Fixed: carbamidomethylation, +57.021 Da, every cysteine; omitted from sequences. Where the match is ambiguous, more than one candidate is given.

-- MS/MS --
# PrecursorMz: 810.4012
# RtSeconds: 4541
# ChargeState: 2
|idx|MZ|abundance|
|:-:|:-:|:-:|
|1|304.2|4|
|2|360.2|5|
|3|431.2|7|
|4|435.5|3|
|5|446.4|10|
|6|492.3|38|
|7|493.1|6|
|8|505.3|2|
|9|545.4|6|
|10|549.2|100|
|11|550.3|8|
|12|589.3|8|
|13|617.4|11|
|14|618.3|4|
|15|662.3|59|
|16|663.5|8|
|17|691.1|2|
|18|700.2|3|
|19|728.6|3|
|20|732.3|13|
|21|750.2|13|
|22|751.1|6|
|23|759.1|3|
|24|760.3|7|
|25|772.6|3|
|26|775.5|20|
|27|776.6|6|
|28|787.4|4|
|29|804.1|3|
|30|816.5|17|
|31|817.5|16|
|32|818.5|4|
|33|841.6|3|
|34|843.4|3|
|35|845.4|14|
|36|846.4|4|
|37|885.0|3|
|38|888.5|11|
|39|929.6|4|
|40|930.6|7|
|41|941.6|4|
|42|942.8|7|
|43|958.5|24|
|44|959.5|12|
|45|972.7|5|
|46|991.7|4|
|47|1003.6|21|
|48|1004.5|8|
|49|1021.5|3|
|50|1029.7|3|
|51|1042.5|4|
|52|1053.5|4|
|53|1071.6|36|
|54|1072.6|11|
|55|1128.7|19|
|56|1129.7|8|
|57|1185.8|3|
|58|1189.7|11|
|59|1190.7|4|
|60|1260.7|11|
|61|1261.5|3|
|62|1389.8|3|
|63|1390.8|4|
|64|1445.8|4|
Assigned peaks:
304.2	y2
360.2	b3
431.2	b4
492.3	y4
493.1	y4 13C
549.2	y5
550.3	y5 13C
589.3	a5
617.4	b5
618.3	b5 13C
662.3	y6
663.5	y6 13C
732.3	b6
775.5	y7
776.6	y7 13C
845.4	b7
846.4	b7 13C
888.5	y8
930.6	a8
958.5	b8
959.5	b8 13C
1003.6	y9
1004.5	y9 13C
1053.5	b9-H2O
1071.6	b9
1072.6	b9 13C
1128.7	b10
1129.7	b10 13C
1185.8	b11
1189.7	y10
1190.7	y10 13C
1260.7	y11
1261.5	y11 13C
1389.8	y12
1445.8	b13
Plausible peptides:
  MVEAWDLIIGGMER (99%)
Molecular formula: C71H114N18O21S2; Calculated monoisotopic mass: 1618.7847 Da; Mass error: +1.9 ppm; Bond coverage: 12 of 13; From protein: Lysine--tRNA ligase (lysS, A0A9X5LT51); Residues: 401-414

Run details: Material from Cutibacterium granulosum DSM 20700 was analysed. The peptides come from proteins digested with trypsin. Spectra were recorded on Orbitrap Fusion Lumos using CID fragmentation. Fragments were measured at unit resolution, so match them within 0.5 m/z.